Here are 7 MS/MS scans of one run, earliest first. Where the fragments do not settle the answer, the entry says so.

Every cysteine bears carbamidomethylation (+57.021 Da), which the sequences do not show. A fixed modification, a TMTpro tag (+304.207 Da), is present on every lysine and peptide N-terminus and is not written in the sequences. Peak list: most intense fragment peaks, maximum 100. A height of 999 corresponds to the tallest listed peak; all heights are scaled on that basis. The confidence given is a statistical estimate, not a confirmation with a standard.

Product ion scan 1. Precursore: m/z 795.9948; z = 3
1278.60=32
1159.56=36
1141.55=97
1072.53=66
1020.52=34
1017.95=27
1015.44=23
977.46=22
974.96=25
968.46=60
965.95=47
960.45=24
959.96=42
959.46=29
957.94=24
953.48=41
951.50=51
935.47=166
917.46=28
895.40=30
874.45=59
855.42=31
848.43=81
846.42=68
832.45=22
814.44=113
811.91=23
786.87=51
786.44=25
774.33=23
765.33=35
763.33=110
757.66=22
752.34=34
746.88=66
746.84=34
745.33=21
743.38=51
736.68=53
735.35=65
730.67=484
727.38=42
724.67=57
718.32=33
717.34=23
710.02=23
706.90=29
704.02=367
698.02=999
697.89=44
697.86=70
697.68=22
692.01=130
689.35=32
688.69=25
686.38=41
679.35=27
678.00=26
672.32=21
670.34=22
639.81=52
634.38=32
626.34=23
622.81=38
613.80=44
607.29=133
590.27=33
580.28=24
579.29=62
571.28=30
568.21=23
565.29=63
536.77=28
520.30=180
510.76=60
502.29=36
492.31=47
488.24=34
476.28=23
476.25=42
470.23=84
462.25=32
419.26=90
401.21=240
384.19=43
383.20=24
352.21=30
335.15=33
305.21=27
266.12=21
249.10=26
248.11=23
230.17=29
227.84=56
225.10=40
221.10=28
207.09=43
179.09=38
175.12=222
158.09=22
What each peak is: {"y1": 175.12, "y3": 401.21, "y4": 568.21, "b1": 419.26, "b2": 520.30, "y1-NH3": 158.09, "y3-H2O": 383.20, "y3-NH3": 384.19, "y4-H3PO4": 470.23, "y5-H3PO4": 607.29, "y6-H3PO4": 735.35, "y7-H3PO4": 848.43, "y8-H3PO4": 935.47, "y8-H2O": 1015.44, "y9-H3PO4": 1072.53, "y9-H3PO4++": 536.77, "b2-H2O": 502.29, "b4-H3PO4": 686.38, "b5-H3PO4": 814.44, "b6-H3PO4": 951.50, "b6-H3PO4++": 476.25, "a2": 492.31, "prec-H3PO4+++": 763.33, "whole tag": 305.21}
Leading candidate: NTPS(+79.97)QHS(+79.97)HSIQHS(+79.97)PER
Confidence in the match: highly likely, 95%
Mods: phosphorylation on S4, phosphorylation on S7 and phosphorylation on S13 | Elemental formula: C83[13C]7H144N29[15N]2O39P3 | Monoisotopic mass: 2384.9626 Da | Mass error: -0.0 ppm | Species: Homo sapiens | Observed mass: 2384.963 Da | Order not shown by the fragments: P3-H12, P14-E15

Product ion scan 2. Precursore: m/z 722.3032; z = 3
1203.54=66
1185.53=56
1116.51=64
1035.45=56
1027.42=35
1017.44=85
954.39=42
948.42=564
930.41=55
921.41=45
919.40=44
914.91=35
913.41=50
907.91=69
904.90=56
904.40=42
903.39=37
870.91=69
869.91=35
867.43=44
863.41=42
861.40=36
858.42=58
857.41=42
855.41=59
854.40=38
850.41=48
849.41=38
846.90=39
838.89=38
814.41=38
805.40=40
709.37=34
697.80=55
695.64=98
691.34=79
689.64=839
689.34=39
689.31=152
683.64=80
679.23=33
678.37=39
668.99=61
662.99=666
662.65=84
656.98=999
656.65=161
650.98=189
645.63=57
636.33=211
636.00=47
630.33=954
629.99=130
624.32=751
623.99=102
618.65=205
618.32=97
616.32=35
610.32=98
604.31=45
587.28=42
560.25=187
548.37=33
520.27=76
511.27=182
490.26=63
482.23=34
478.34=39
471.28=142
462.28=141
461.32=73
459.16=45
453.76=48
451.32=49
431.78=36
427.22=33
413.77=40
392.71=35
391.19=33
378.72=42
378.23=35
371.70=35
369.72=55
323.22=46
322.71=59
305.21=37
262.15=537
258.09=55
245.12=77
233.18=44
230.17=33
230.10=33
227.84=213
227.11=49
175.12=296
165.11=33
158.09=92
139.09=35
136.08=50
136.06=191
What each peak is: {"y1": 175.12, "y2": 262.15, "y3": 391.19, "y4": 490.26, "y5": 604.31, "y6": 691.34, "y8": 948.42, "b1": 461.32, "b3++": 392.71, "y1-NH3": 158.09, "y2-NH3": 245.12, "y5-NH3": 587.28, "y8-H2O": 930.41, "y9-H3PO4": 1017.44, "y10-H3PO4": 1116.51, "b4-H3PO4++": 427.22, "b6-H3PO4++": 560.25, "b12-H3PO4++": 903.39, "prec-H3PO4+++": 689.64, "internal-PCSN": 459.16, "whole tag": 305.21}
Leading candidate: RS(+79.97)RS(+79.97)VS(+79.97)PCSNVESR
Confidence in the match: almost certain, 98%
Mods: phosphorylation on S2, phosphorylation on S4 and phosphorylation on S6 | Elemental formula: C70[13C]7H137N26[15N]2O36P3S | Monoisotopic mass: 2163.8859 Da | Mass error: +0.8 ppm | Species: Homo sapiens | Observed mass: 2163.888 Da | Order not shown by the fragments: S2-R3, S4-S6, P7-C8

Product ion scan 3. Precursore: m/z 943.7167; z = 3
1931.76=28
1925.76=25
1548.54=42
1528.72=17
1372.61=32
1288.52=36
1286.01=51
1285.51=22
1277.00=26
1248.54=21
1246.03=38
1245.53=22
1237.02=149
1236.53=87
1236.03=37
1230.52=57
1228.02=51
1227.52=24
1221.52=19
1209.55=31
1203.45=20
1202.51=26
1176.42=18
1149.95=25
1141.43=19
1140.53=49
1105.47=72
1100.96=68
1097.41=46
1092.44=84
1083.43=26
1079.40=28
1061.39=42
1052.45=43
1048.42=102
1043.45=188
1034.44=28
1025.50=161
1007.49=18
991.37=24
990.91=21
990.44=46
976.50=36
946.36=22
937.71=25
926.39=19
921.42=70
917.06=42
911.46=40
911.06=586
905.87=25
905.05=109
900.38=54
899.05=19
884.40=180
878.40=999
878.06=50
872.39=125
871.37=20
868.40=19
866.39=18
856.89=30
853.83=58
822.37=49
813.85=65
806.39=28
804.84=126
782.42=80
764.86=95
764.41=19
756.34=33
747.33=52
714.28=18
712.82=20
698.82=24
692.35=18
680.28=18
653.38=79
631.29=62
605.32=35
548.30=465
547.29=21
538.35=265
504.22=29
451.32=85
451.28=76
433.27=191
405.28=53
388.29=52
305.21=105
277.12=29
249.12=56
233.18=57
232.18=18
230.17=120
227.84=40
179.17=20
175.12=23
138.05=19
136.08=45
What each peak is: {"y1": 451.32, "y2": 538.35, "y3": 653.38, "y4": 782.42, "y5": 911.46, "y6": 1025.50, "y7": 1140.53, "y10++": 813.85, "y11++": 871.37, "y16++": 1141.43, "b1": 433.27, "b2": 548.30, "b3": 605.32, "b8": 1203.45, "b9++": 680.28, "y4-H2O": 764.41, "y6-H2O": 1007.49, "y8-H3PO4": 1209.55, "y9-H3PO4": 1372.61, "y10-H3PO4": 1528.72, "y10-H3PO4++": 764.86, "y10-H2O++": 804.84, "y11-H3PO4++": 822.37, "y12-H2O++": 905.87, "y13-H2O": 1925.76, "y16-H3PO4++": 1092.44, "y17-H3PO4++": 1149.95, "b7-H3PO4": 990.44, "b8-H3PO4": 1105.47, "b9-H3PO4++": 631.29, "b10-H3PO4++": 712.82, "b12-H3PO4++": 853.83, "b16-H3PO4++": 1097.41, "a1": 405.28, "prec-H3PO4+++": 911.06, "prec-H2O+++": 937.71, "immonium Y": 136.08, "whole tag": 305.21}
Leading candidate: QN(+0.98)GS(+79.97)NDSDRYS(+79.97)DNEEDSK
Confidence in the match: highly likely, 90%
Mods: deamidation on N2, phosphorylation on S4 and phosphorylation on S11 | Elemental formula: C94[13C]14H169N27[15N]4O53P2 | Monoisotopic mass: 2828.1308 Da | Mass error: -0.9 ppm | Species: Homo sapiens | Observed mass: 2828.128 Da | Order not shown by the fragments: S4-S7, Y10-S11

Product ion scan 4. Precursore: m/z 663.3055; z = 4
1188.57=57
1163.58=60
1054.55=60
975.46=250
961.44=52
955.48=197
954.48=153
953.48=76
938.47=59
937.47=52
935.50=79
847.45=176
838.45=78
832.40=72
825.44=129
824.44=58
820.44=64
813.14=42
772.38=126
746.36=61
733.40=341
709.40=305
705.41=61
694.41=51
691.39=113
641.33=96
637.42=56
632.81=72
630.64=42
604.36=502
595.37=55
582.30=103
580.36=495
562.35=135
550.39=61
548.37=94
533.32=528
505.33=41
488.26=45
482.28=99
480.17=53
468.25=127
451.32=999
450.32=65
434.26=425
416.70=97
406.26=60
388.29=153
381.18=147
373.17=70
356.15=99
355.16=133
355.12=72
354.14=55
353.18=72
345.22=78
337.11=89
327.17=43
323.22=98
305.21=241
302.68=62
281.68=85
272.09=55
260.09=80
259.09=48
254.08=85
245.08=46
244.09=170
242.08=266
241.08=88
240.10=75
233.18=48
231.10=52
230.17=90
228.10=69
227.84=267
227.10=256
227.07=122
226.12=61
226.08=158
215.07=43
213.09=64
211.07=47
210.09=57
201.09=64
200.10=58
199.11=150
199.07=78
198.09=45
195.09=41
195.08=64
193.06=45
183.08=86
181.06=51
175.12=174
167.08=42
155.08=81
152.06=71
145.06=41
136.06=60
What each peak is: {"y1": 451.32, "y2": 580.36, "y3": 709.40, "y4": 838.45, "y5": 935.50, "y5++": 468.25, "b1": 434.26, "b2": 533.32, "b3": 604.36, "b4": 733.40, "b5": 847.45, "y2-H2O": 562.35, "y2-H2O++": 281.68, "y3-H2O": 691.39, "y4-H2O": 820.44, "a1": 406.26, "a2": 505.33, "a4": 705.41, "internal-PEE": 356.15, "whole tag": 305.21}
Leading candidate: EVAENQQN(+0.98)QS(+79.97)SDPEEEK
Confidence in the match: about even, 60%
Next best: EVAENQQNQ(+0.98)S(+79.97)SDPEEEK [less likely, 15%]; EVAENQQ(+0.98)NQS(+79.97)SDPEEEK [less likely, 10%]
Species: Homo sapiens | Observed mass: 2649.193 Da

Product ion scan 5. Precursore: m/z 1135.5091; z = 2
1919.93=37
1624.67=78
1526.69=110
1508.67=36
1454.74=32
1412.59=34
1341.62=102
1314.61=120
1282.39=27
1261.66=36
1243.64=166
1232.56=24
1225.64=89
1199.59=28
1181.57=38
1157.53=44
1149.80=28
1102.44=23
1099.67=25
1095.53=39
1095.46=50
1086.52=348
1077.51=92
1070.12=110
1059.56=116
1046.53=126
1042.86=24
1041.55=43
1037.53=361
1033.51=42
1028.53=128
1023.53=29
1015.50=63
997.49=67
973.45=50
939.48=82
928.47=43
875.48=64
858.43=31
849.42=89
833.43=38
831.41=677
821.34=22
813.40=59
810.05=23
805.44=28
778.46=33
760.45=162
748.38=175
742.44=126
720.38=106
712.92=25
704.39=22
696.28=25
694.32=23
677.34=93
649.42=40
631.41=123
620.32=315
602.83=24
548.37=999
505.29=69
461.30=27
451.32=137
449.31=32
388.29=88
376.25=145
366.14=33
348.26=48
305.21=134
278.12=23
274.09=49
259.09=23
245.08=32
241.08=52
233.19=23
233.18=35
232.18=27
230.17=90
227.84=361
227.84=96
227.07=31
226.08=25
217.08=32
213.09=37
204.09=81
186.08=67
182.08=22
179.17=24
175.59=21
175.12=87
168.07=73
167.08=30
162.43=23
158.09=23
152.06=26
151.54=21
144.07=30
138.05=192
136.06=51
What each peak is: {"y1": 451.32, "y2": 548.37, "y4": 858.43, "y5": 973.45, "b1": 376.25, "b2": 505.29, "b3": 620.32, "b4": 677.34, "b5": 748.38, "b6": 849.42, "b8": 1033.51, "b11": 1412.59, "y3-H3PO4": 631.41, "y4-H3PO4": 760.45, "y5-H3PO4": 875.48, "b6-H2O": 831.41, "b7-H2O": 928.47, "b8-H2O": 1015.50, "b10-H3PO4": 1199.59, "b11-H3PO4": 1314.61, "b13-H3PO4": 1624.67, "a1": 348.26, "a5": 720.38, "prec-H3PO4++": 1086.52, "internal-ED-CO": 217.08, "internal-ED-H2O": 227.07, "internal-ED": 245.08, "whole tag": 305.21}
Leading candidate: AEDGATPSPS(+79.97)N(+0.98)ET(+79.97)PK
Confidence in the match: highly likely, 90%
Mods: phosphorylation on S10, deamidation on N11 and phosphorylation on T13 | Elemental formula: C77[13C]14H148N18[15N]4O40P2 | Monoisotopic mass: 2269.0050 Da | Mass error: -0.6 ppm | Species: Homo sapiens | Observed mass: 2269.004 Da | Order not shown by the fragments: P7-S8, P9-S10, E12-T13

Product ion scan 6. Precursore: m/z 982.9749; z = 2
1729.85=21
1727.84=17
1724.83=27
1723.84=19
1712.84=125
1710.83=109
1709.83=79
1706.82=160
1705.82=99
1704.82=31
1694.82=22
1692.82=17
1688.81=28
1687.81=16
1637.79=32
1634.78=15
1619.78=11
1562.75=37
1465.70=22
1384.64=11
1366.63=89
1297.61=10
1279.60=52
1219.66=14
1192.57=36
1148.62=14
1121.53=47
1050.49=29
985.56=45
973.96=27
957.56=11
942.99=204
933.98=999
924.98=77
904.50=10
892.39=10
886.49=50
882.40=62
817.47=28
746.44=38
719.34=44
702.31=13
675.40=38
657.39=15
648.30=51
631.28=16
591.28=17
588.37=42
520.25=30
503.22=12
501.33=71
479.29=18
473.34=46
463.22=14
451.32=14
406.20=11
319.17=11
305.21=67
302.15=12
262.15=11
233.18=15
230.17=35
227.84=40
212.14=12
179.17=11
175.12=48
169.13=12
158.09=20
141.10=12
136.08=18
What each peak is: {"y1": 175.12, "y2": 262.15, "y3": 319.17, "y4": 406.20, "y5": 463.22, "y6": 520.25, "y7": 591.28, "y8": 648.30, "y9": 719.34, "y10": 882.40, "b2": 501.33, "b3": 588.37, "b4": 675.40, "b5": 746.44, "b6": 817.47, "y1-NH3": 158.09, "y3-NH3": 302.15, "y6-NH3": 503.22, "y8-NH3": 631.28, "y9-NH3": 702.31, "y12-H3PO4": 1050.49, "y13-H3PO4": 1121.53, "y14-H3PO4": 1192.57, "y15-H3PO4": 1279.60, "y16-H3PO4": 1366.63, "y17-H3PO4": 1465.70, "b4-H2O": 657.39, "b7-H3PO4": 886.49, "b8-H3PO4": 985.56, "b9-H3PO4": 1148.62, "b10-H3PO4": 1219.66, "a2": 473.34, "prec-H3PO4++": 933.98, "prec-H2O++": 973.96, "immonium Y": 136.08, "whole tag": 305.21}
Leading candidate: PVSSAAS(+79.97)VYAGAGGSGSR
Confidence in the match: almost certain, 99%
Mods: phosphorylation on S7 | Elemental formula: C73[13C]7H131N22[15N]2O31P | Monoisotopic mass: 1963.9325 Da | Mass error: +1.4 ppm | Species: Homo sapiens | Observed mass: 1963.935 Da | Order not shown by the fragments: P1-V2, S7-V8

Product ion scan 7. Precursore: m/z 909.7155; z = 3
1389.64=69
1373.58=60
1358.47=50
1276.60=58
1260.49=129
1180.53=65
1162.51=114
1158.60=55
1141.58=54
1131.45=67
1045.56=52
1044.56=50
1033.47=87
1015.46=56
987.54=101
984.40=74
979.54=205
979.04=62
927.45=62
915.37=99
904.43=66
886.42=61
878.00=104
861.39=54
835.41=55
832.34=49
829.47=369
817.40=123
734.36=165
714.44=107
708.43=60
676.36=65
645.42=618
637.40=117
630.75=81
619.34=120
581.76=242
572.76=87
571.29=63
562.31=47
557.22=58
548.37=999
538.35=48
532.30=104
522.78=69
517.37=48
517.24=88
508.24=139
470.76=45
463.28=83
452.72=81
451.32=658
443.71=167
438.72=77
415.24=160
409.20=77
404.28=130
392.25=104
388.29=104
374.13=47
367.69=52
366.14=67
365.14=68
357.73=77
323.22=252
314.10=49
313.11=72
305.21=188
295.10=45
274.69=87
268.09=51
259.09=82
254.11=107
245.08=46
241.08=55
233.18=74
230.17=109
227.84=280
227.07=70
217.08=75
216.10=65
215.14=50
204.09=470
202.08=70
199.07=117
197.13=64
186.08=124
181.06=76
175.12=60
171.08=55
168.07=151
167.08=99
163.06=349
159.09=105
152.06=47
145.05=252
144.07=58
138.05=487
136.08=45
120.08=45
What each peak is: {"y1": 451.32, "y2": 548.37, "y2++": 274.69, "y3": 645.42, "y3++": 323.22, "y5": 927.45, "b1": 392.25, "b2": 463.28, "b5": 832.34, "b9": 1358.47, "y4-H3PO4": 714.44, "y4-H3PO4++": 357.73, "y5-H3PO4": 829.47, "y5-H3PO4++": 415.24, "y7-H3PO4": 1044.56, "y7-H3PO4++": 522.78, "y8-H3PO4": 1158.60, "b3-H3PO4": 532.30, "b4-H3PO4": 619.34, "b5-H3PO4": 734.36, "b6-H3PO4": 835.41, "b6-H2O": 915.37, "b8-H3PO4": 1131.45, "b9-H3PO4": 1260.49, "b10-H3PO4": 1373.58, "whole tag": 305.21, "y7-H3PO4 13C": 1045.56}
Leading candidate: SAS(+79.97)SDTS(+79.97)EELNSQDS(+79.97)PPK
Confidence in the match: about even, 60%
Next best: SASS(+79.97)DTS(+79.97)EELNSQDS(+79.97)PPK [less likely, 25%]; SAS(+79.97)SDT(+79.97)SEELNSQDS(+79.97)PPK [less likely, 10%]
Species: Homo sapiens | Observed mass: 2726.125 Da

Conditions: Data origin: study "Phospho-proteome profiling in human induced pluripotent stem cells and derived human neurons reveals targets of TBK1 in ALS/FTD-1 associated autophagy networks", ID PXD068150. Source organism: Homo sapiens. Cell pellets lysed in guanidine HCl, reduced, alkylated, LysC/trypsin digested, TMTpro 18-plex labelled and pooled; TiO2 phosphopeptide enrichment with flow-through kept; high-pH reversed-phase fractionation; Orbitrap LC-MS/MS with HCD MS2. Recorded for this sample: method: TMTpro 18-plex, Orbitrap HCD MS2. Protein cleavage by trypsin. Method used for fragmentation: HCD.